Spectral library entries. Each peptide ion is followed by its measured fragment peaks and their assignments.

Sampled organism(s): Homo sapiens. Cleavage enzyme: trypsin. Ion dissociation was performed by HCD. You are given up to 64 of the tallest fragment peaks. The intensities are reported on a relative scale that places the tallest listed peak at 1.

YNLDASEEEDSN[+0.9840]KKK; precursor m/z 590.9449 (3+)
102.056,0.132 imm E;
110.072,0.095;
120.081,0.358;
129.103,0.253 y1-H2O;
130.087,0.057 y1-NH3;
136.076,1.000 imm Y;
137.117,0.094;
147.113,0.103 y1;
159.077,0.070;
167.093,0.077;
175.072,0.046;
175.119,0.091;
185.127,0.048;
191.119,0.133;
200.140,0.050;
217.082,0.173;
219.114,0.070;
226.118,0.057;
229.119,0.061;
233.092,0.115;
239.093,0.048;
245.077,0.173;
261.089,0.091 b2-NH3;
262.152,0.055;
266.126,0.052;
278.114,0.258 b2;
299.063,0.055;
316.114,0.062;
346.176,0.067;
348.120,0.082;
355.070,0.292;
371.204,0.117;
373.083,0.063;
403.207,0.055;
403.307,0.049 y3;
516.290,0.068;
559.781,0.068;
573.261,0.051;
581.773,0.319;
592.604,0.101;
592.775,0.053;
592.935,0.533;
597.777,0.093 y10++;
633.299,0.184 y11++;
644.817,0.083;
680.323,0.069;
684.293,0.088;
690.810,0.175 y12++;
694.354,0.076;
716.318,0.108;
720.389,0.049 y6;
729.869,0.088;
738.343,0.052 y13-H2O++;
747.352,0.234 y13++;
756.345,0.096;
765.391,0.152;
791.858,0.076;
795.871,0.078 y14-NH3++;
804.379,0.093 y14++;
804.873,0.100;
813.327,0.067;
871.380,0.052;
978.482,0.063 y8;
1034.439,0.046
Match probability: 0.99

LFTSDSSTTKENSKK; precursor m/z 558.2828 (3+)
120.080,0.735 imm F;
129.102,0.178 y1-H2O;
130.086,0.059 y1-NH3;
147.112,0.120 y1;
161.091,0.043 internal TS-CO;
171.075,0.021 internal TS-H2O;
176.106,0.026;
189.085,0.047 internal TS;
203.066,0.030 internal SD;
216.133,0.026 internal SK;
221.127,0.040 internal FT-CO;
231.111,0.016 internal FT-H2O;
233.163,0.744 a2;
249.122,0.045 internal FT;
261.158,0.194 b2;
275.206,0.030 y2;
286.102,0.038 internal TSD-H2O;
304.113,0.037 internal TSD;
362.204,0.015 b3;
373.134,0.019;
391.144,0.020 internal TSDS;
468.259,0.018 y8++;
476.280,0.044 y4;
511.777,0.023 y9++;
512.588,0.025;
514.581,0.060;
546.278,0.032;
552.278,0.071 parent-H2O+++;
555.290,0.129 y10++;
587.312,0.025 y5-H2O;
603.798,0.016 y11-H2O++;
604.295,0.025 y11-NH3++;
605.321,0.060 y5;
612.803,0.111 y11++;
633.789,0.017;
642.796,0.027;
647.311,0.034 y12-H2O++;
656.319,0.262 y12++;
680.315,0.018;
684.832,0.020;
688.829,0.044;
689.331,0.047;
697.837,0.135 y13-H2O++;
706.842,1.000 y13++;
711.836,0.066;
733.411,0.049 y6;
762.365,0.026;
762.871,0.029;
771.370,0.142 y14-H2O++;
780.376,0.272 y14++;
789.402,0.019;
834.462,0.062 y7;
835.478,0.022;
876.437,0.020;
935.510,0.063 y8;
963.458,0.020;
1022.542,0.059 y9;
1109.573,0.051 y10;
1138.476,0.015;
1165.513,0.016;
1224.601,0.046 y11;
1266.578,0.029;
1267.556,0.021;
1311.632,0.027 y12
Match probability: 0.99

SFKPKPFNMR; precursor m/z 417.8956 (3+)
119.736,0.031;
120.082,0.836 imm F;
129.103,1.000;
130.087,0.035;
136.077,0.064;
143.019,0.027;
143.119,0.070;
147.114,0.066;
175.119,0.063 y1;
177.104,0.036;
180.280,0.031;
191.119,0.356;
207.114,0.736 a2;
219.114,0.065;
224.945,0.042;
226.156,0.452 internal KP;
226.174,0.049;
258.146,0.041;
294.017,0.041;
332.668,0.066 y5++;
347.176,0.046;
388.880,0.052;
389.240,0.085;
420.206,0.101 y3;
445.241,0.233 y7++;
500.775,0.053 y8-NH3++;
509.287,0.294 y8++;
567.270,0.113 y4;
599.343,0.113;
616.369,0.253;
664.327,0.745 y5;
687.405,0.314;
880.951,0.058;
889.464,0.083 y7;
889.995,0.058;
1044.909,0.062
Match probability: 0.99

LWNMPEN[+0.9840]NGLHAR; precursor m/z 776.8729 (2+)
113.107,0.012;
130.065,0.019;
132.081,0.021;
141.102,0.099;
159.092,0.039 imm W;
169.076,0.022;
170.093,0.053;
175.119,0.057 y1;
187.087,0.072;
218.096,0.065 internal NM-CO;
244.168,0.011;
246.091,0.023 internal NM;
246.157,0.047 y2;
272.175,0.161 a2;
284.102,0.020;
300.171,0.375 b2;
300.204,0.016;
301.131,0.085 internal WN;
338.185,0.017;
341.219,0.049;
359.173,0.017;
383.214,0.093 y3;
386.218,0.043 a3;
414.214,0.794 b3;
432.171,0.018 internal WNM;
452.229,0.013;
460.164,0.015;
461.167,0.016;
469.257,0.140;
496.298,0.014 y4;
504.752,0.037 y9++;
517.259,0.064 a4;
528.228,0.016 b4-NH3;
545.256,0.156 b4;
553.324,0.052 y5;
667.365,0.359 y6;
768.358,0.023 parent-NH3++;
782.392,0.208 y7;
886.377,0.022 b7;
911.441,0.019 y8;
916.418,0.012;
990.481,0.055 y9-H2O;
991.470,0.019 y9-NH3;
1007.502,0.069;
1008.487,1.000 y9;
1011.480,0.016;
1139.531,0.111 y10;
1213.455,0.019;
1253.567,0.145 y11
Match probability: 0.98